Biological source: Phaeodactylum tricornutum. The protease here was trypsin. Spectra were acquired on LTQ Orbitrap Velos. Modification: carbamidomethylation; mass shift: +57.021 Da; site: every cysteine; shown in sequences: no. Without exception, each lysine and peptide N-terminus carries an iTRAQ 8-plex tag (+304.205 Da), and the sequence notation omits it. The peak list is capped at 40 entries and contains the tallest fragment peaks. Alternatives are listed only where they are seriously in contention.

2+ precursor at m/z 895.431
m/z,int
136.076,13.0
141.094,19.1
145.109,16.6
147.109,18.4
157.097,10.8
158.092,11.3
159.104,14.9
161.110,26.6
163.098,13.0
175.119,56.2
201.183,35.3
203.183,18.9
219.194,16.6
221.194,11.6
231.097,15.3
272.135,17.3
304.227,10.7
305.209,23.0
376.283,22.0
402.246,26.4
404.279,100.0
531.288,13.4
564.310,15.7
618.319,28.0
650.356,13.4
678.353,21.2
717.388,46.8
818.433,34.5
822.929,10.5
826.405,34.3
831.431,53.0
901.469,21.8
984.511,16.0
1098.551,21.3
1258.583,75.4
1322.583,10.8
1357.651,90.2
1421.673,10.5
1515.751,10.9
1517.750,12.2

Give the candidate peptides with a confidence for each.
VCNM(ox)M(ox)TVSELNR - 0.99

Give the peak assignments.
158.092: y1-NH3, 175.119: y1, 272.135: y2-NH3, 376.283: a1, 402.246: y3, 404.279: b1, 531.288: y4, 564.310: b2, 618.319: y5, 650.356: a3, 678.353: b3, 717.388: y6, 818.433: y7, 901.469: y8-CH4SO, 1322.583: y11-CH4SO

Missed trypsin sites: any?
No missed sites.